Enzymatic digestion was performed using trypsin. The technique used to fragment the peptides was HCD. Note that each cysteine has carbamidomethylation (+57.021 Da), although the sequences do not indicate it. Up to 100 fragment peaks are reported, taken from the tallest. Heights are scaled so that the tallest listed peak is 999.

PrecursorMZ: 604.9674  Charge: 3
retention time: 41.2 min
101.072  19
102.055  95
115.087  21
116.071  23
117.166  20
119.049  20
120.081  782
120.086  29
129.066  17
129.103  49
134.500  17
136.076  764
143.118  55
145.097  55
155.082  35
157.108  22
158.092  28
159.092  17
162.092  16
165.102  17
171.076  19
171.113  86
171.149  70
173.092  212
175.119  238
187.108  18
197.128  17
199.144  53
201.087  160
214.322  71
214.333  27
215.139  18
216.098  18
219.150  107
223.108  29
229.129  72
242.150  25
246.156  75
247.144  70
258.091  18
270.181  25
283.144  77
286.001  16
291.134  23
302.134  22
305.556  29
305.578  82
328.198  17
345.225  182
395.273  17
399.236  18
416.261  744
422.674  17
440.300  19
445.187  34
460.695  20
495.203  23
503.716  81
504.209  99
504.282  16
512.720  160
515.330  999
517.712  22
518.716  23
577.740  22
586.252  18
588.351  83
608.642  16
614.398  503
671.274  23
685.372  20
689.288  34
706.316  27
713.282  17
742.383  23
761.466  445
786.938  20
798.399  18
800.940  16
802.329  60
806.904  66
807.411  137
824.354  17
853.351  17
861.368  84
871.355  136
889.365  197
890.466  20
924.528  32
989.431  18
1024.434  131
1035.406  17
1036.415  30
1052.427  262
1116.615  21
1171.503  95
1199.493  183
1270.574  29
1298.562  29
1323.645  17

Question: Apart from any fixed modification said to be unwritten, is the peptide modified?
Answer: Modifications to report: none.

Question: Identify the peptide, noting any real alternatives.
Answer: AEEDRSNSYFVVAVAR [0.99]

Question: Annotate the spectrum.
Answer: y1 = 175.119; y2 = 246.156; y3 = 345.225; y4 = 416.261; y5 = 515.330; y6 = 614.398; y7 = 761.466; y8 = 924.528; y13(2+) = 742.383; y14(2+) = 806.904; b2 = 201.087; b7 = 802.329; b8 = 889.365; b8(2+) = 445.187; b9 = 1052.427; b10 = 1199.493; b11 = 1298.562; y1-H2O = 157.108; y1-NH3 = 158.092; y2-NH3 = 229.129; y3-NH3 = 328.198; y4-NH3 = 399.236; y14-NH3(2+) = 798.399; b8-H2O = 871.355; b9-NH3 = 1035.406; b9-H2O(2+) = 517.712; a2 = 173.092; a3 = 302.134; a8 = 861.368; a9 = 1024.434; a10 = 1171.503; a11 = 1270.574; int VA-CO = 143.118; int VA = 171.113; int VV-CO = 171.149; int VV = 199.144; int FV-CO = 219.150; int AVA = 242.150; int FV = 247.144; int VVA = 270.181; imm E = 102.055; imm F = 120.081; imm Y = 136.076

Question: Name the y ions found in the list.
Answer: y1, y2, y3, y4, y5, y6, y7, y8, y13 and y14.